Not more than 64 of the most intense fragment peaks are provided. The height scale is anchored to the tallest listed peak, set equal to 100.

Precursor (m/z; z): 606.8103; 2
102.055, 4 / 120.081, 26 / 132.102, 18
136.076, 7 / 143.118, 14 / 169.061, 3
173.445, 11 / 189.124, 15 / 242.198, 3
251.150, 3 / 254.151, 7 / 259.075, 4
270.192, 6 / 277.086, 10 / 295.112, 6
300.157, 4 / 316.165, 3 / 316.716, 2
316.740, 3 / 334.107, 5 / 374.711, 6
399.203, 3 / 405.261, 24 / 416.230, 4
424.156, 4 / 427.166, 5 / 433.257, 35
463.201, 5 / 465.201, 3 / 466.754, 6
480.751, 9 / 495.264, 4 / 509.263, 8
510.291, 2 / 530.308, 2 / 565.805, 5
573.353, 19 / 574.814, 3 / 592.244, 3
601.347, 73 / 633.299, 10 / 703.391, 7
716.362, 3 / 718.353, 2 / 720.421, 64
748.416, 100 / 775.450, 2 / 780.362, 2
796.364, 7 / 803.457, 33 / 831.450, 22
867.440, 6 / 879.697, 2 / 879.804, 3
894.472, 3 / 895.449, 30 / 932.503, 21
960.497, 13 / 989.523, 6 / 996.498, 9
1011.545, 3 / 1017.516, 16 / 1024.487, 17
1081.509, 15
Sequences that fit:
- RLYPAFM(ox)EGI	99%
Mods: oxidation on M7
Monoisotopic mass: 1211.6009 Da
Precursor mass error: +4.3 ppm
Share of listed intensity explained: 75%
Backbone bonds with an ion: 8 of 9
Protein's organism: Homo sapiens
Neutral mass: 1211.606 Da
Matched peaks: b6 = 748.416, b5 = 601.347, a6 = 720.421, b3 = 433.257, b7 = 895.449, imm(F) = 120.081, a3 = 405.261, b7-64 = 831.450, a5 = 573.353, y1 = 132.102, b8 = 1024.487, b9-64 = 1017.516, y2 = 189.124, b9 = 1081.509, b8-64 = 960.497, int M(ox)E = 277.086, a8 = 996.498, imm(Y) = 136.076, int FM(ox) = 295.112, b2 = 270.192, b6(2+) = 374.711, int PAFM(ox) = 463.201, int M(ox)EG = 334.107, imm(E) = 102.055, int M(ox)E-18 = 259.075, y3-18 = 300.157, int FM(ox)E = 424.156, b3-17 = 416.230, y7-64 = 716.362, int PAFM(ox)E = 592.244, y4 = 465.201, a2 = 242.198, int PAF = 316.165, y7 = 780.362, b4 = 530.308

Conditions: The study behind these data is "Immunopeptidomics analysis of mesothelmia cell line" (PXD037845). Derived from Homo sapiens. No enzymatic digestion preceded the measurement of these peptides. Data acquired on Orbitrap Fusion.